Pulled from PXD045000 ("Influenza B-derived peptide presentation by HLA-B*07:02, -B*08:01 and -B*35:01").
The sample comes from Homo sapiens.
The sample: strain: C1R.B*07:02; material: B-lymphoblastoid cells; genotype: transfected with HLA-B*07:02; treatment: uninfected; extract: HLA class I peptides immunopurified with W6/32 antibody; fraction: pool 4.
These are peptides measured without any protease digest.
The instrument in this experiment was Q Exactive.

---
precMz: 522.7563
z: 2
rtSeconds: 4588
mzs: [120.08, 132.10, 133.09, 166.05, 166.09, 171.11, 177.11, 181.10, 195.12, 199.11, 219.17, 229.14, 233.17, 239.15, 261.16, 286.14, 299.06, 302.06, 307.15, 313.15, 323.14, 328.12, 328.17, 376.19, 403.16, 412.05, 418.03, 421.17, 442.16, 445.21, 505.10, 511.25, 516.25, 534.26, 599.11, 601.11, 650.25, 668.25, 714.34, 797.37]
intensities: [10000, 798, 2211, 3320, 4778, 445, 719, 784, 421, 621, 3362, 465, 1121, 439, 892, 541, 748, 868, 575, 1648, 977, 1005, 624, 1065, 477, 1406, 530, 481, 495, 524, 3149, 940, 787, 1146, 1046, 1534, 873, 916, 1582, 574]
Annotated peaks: 166.09 = y1+, 313.15 = y2+, 511.25 = y4+, 261.16 = b2+, 376.19 = b3+, 534.26 = b5+, 516.25 = b5-H2O+, 714.34 = b7-H2O+, 233.17 = a2+, 286.14 = internal SPT, 421.17 = internal FDAS
ID: LFDASPTFF (confidence 99%)
Elemental formula: C52H69N9O14
Mass error: +1.6 ppm
Intensity explained: 27%
Bonds covered: 5 of 8
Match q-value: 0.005
From protein: Fatty acid desaturase 3 (FADS3, Q9Y5Q0)
Location: 127-135
Species: Homo sapiens